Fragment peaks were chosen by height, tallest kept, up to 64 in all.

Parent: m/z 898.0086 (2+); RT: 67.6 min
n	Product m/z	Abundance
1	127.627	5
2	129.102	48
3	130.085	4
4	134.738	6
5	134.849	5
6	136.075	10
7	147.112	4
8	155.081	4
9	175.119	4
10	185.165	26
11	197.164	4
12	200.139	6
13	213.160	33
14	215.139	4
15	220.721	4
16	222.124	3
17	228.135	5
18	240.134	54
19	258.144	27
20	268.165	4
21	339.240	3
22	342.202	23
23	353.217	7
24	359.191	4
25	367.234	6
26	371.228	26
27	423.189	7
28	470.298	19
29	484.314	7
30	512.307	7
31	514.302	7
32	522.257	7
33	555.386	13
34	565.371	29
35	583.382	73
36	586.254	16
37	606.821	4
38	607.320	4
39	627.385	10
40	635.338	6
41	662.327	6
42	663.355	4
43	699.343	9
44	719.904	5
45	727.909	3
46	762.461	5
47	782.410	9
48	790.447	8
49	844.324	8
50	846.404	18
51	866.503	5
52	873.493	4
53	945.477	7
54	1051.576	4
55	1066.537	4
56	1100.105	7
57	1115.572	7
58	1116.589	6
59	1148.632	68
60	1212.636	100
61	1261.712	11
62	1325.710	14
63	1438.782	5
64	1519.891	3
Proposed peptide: VLEKLPGLVFLYM(+15.99)EK
Probability: 0.99
Chemical formula: C86H139N17O22S
Theoretical neutral mass: 1794.0001 Da
Backbone bonds with an ion: 11 of 14
Source protein: Prolargin (PRELP, P51888)
Position in protein: 145-159
Measured neutral mass: 1794.003 Da
Order not fixed by the main ion series: V1-L2, G7-L8, M13-E14
What each peak is: y(1)-H2O at 129.102, y(1)-NH3 at 130.085, immonium Y at 136.075, y(1) at 147.112, PG internal at 155.081, a(2) at 185.165, b(2) at 213.160, y(2)-H2O at 258.144, LPG internal at 268.165, KLP internal at 339.240, b(3) at 342.202, LEK-H2O internal at 353.217, y(3)-CH4SO at 359.191, PGLV internal at 367.234, LEK internal at 371.228, y(3) at 423.189, b(4) at 470.298, LEKL internal at 484.314, PGLVF internal at 514.302, y(4)-CH4SO at 522.257, a(5) at 555.386, b(5)-H2O at 565.371, b(5) at 583.382, y(4) at 586.254, y(10) 2+ at 606.821, y(10) 2+ iso1 at 607.320, PGLVFL internal at 627.385, y(5)-CH4SO at 635.338, y(11) 2+ at 663.355, y(5) at 699.343, y(6)-CH4SO at 782.410, y(6) at 846.404, y(7) at 945.477, y(9)-CH4SO at 1051.576, y(9) at 1115.572, y(10)-CH4SO at 1148.632, y(10) at 1212.636, y(11)-CH4SO at 1261.712, y(11) at 1325.710

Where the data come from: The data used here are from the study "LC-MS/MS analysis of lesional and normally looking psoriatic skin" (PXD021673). The sample comes from Homo sapiens. Cleaved with trypsin. Acquisition details: instrument Q Exactive, fragmentation HCD.